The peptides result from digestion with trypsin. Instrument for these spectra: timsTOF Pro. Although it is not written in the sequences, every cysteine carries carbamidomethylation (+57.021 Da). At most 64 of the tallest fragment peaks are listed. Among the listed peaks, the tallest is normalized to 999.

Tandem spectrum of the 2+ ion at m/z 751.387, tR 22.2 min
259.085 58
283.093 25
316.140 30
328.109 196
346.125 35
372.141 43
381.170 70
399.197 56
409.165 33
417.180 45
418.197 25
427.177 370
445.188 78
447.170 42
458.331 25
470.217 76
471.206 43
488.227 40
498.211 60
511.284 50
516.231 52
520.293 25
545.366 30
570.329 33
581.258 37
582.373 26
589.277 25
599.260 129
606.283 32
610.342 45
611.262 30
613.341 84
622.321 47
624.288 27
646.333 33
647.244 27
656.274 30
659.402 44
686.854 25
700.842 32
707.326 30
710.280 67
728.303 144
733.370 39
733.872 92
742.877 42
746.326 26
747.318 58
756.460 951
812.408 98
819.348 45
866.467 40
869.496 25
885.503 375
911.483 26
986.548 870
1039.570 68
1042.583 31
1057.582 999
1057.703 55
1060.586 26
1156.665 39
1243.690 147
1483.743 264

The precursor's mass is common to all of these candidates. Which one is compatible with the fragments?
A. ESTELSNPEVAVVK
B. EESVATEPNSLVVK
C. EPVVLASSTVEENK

Which one? B, EESVATEPNSLVVK. The matched b and y ions number 1 for A, 13 for B and 0 for C.

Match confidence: almost certain
Peak assignments:
| m/z | ion |
|---|---|
| 328.109 | b3-H2O+ |
| 346.125 | b3+ |
| 427.177 | b4-H2O+ |
| 445.188 | b4+ |
| 458.331 | y4+ |
| 498.211 | b5-H2O+ |
| 511.284 | int PNSLV |
| 516.231 | b5+ |
| 520.293 | y10-H2O++ |
| 545.366 | y5+ |
| 570.329 | y11-NH3++ |
| 599.260 | b6-H2O+ |
| 613.341 | y12-H2O++ |
| 659.402 | y6+ |
| 728.303 | b7-H2O+ |
| 742.877 | p-NH3++ |
| 746.326 | b7+ |
| 756.460 | y7+ |
| 885.503 | y8+ |
| 986.548 | y9+ |
| 1039.570 | y10-H2O+ |
| 1057.582 | y10+ |
| 1156.665 | y11+ |
| 1243.690 | y12+ |